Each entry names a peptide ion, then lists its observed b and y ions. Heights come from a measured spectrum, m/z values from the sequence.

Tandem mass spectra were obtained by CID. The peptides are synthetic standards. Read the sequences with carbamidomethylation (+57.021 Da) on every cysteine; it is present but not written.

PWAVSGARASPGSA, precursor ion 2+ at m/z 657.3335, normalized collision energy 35
284.139(27) <b2>
331.161(41) <y4>
355.176(31) <b3>
413.222(1) <b8(2+)>
418.193(11) <y5>
448.741(1) <b9(2+)>
454.245(20) <b4>
480.249(2) <y11(2+)>
489.230(3) <y6>
492.257(4) <b10(2+)>
515.767(2) <y12(2+)>
540.783(4) <b11(2+)>
541.277(15) <b5>
569.294(10) <b12(2+)>
598.298(10) <b6>
608.807(9) <y13(2+)>
612.810(27) <b13(2+)>
645.331(9) <y7>
669.336(3) <b7>
716.369(9) <y8>
773.390(37) <y9>
825.437(13) <b8>
860.422(82) <y10>
896.474(17) <b9>
959.490(34) <y11>
983.506(100) <b10>
1030.528(66) <y12>
1216.607(4) <y13>

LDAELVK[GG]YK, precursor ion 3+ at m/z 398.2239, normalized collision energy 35
147.113(4) <y1>
229.118(21) <b2>
276.661(18) <y3(2+)>
300.155(3) <b3>
310.176(49) <y2>
326.195(17) <y4(2+)>
382.737(15) <y5(2+)>
429.198(19) <b4>
442.248(3) <b7(2+)>
447.258(2) <y6(2+)>
482.777(85) <y7(2+)>
523.779(7) <b8(2+)>
540.290(65) <y8(2+)>
542.282(66) <b5>
552.314(100) <y3>
641.350(12) <b6>
651.382(12) <y4>
764.466(6) <y5>

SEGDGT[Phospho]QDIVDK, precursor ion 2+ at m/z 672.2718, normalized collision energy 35
217.082(19) <b2>
262.140(43) <y2>
274.103(4) <b3>
359.193(1) <y6(2+)>
361.208(66) <y3>
389.130(22) <b4>
446.152(4) <b5>
474.292(26) <y4>
535.724(2) <y9(2+)>
564.234(100) <y10(2+)>
589.319(33) <y5>
627.166(10) <b6>
628.756(8) <y11(2+)>
717.378(19) <y6>
755.224(5) <b7>
870.251(12) <b8>
898.392(6) <y7>
955.413(33) <y8>
983.335(8) <b9>
1070.440(8) <y9>
1082.404(12) <b10>
1127.462(55) <y10>
1197.431(13) <b11>

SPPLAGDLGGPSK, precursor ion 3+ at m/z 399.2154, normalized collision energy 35
166.102(2) <y3(2+)>
185.092(8) <b2>
194.613(5) <y4(2+)>
223.124(7) <y5(2+)>
234.145(1) <y2>
279.666(15) <y6(2+)>
282.145(3) <b3>
331.198(13) <y3>
337.179(4) <y7(2+)>
365.690(11) <y8(2+)>
388.219(30) <y4>
395.229(3) <b4>
445.241(100) <y5>
466.266(12) <b5>
506.277(43) <y11(2+)>
523.287(5) <b6>
554.803(2) <y12(2+)>
558.325(6) <y6>
638.314(75) <b7>
751.398(4) <b8>
808.420(3) <b9>

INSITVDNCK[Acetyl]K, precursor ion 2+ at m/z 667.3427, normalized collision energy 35
228.134(9) <b2>
315.166(11) <b3>
317.218(2) <y2>
428.250(5) <b4>
453.721(2) <y7(2+)>
477.249(7) <y3>
510.263(1) <y8(2+)>
529.298(5) <b5>
553.779(8) <y9(2+)>
591.292(15) <y4>
594.290(1) <b10(2+)>
610.801(25) <y10(2+)>
628.366(14) <b6>
706.319(77) <y5>
743.393(7) <b7>
805.387(39) <y6>
857.436(3) <b8>
906.435(100) <y7>
1019.519(13) <y8>
1106.551(38) <y9>
1187.573(7) <b10>

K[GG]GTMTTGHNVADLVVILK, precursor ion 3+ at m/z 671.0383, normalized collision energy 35
260.197(6) <y2>
300.167(18) <b2>
317.155(1) <b5(2+)>
342.755(2) <y6(2+)>
367.679(2) <b6(2+)>
373.281(9) <y3>
396.189(1) <b7(2+)>
400.268(2) <y7(2+)>
401.214(5) <b3>
435.787(2) <y8(2+)>
464.719(26) <b8(2+)>
472.349(10) <y4>
485.321(2) <y9(2+)>
521.740(25) <b9(2+)>
532.255(6) <b4>
542.342(9) <y10(2+)>
571.418(54) <y5>
606.793(24) <b11(2+)>
610.872(20) <y11(2+)>
633.302(100) <b5>
639.382(16) <y12(2+)>
664.307(3) <b12(2+)>
684.502(19) <y6>
689.906(7) <y13(2+)>
720.849(9) <b13(2+)>
734.350(7) <b6>
740.430(27) <y14(2+)>
770.383(26) <b14(2+)>
791.372(14) <b7>
799.529(31) <y7>
805.950(13) <y15(2+)>
819.917(58) <b15(2+)>
856.474(29) <y16(2+)>
870.566(80) <y8>
876.459(59) <b16(2+)>
884.985(33) <y17(2+)>
928.431(3) <b8>
933.001(10) <b17(2+)>
969.634(24) <y9>
1042.474(2) <b9>
1083.677(20) <y10>
1141.542(1) <b10>
1212.579(1) <b11>
1277.758(1) <y12>

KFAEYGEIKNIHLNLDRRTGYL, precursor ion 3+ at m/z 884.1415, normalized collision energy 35
347.208(2) <b3>
383.222(25) <y6(2+)>
413.193(2) <b7(2+)>
440.735(2) <y7(2+)>
469.735(1) <b8(2+)>
476.250(2) <b4>
609.336(2) <y5>
610.841(4) <y10(2+)>
639.314(5) <b5>
647.346(1) <b11(2+)>
679.370(7) <y11(2+)>
696.335(3) <b6>
715.875(4) <b12(2+)>
735.912(3) <y12(2+)>
765.437(20) <y6>
772.417(2) <b13(2+)>
792.934(45) <y13(2+)>
825.378(6) <b7>
829.438(1) <b14(2+)>
856.981(21) <y14(2+)>
913.523(30) <y15(2+)>
938.462(4) <b8>
943.494(14) <b16(2+)>
978.045(13) <y16(2+)>
1006.555(84) <y17(2+)>
1066.557(4) <b9>
1088.087(100) <y18(2+)>
1099.595(1) <b18(2+)>
1152.608(45) <y19(2+)>
1180.600(12) <b10>
1188.127(94) <y20(2+)>
1261.661(58) <y21(2+)>
1293.684(2) <b11>
1885.981(5) <b16>

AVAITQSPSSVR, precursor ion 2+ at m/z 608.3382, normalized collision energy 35
175.119(2) <y1>
242.150(23) <b3>
274.187(2) <y2>
355.234(23) <b4>
361.219(4) <y3>
431.225(8) <y8(2+)>
448.251(3) <y4>
456.282(20) <b5>
487.767(12) <y9(2+)>
523.285(45) <y10(2+)>
545.304(55) <y5>
572.820(1) <y11(2+)>
584.340(28) <b6>
632.336(74) <y6>
671.372(25) <b7>
760.395(46) <y7>
768.425(1) <b8>
855.457(3) <b9>
861.442(100) <y8>
942.489(2) <b10>
974.527(15) <y9>
1041.557(7) <b11>
1045.564(14) <y10>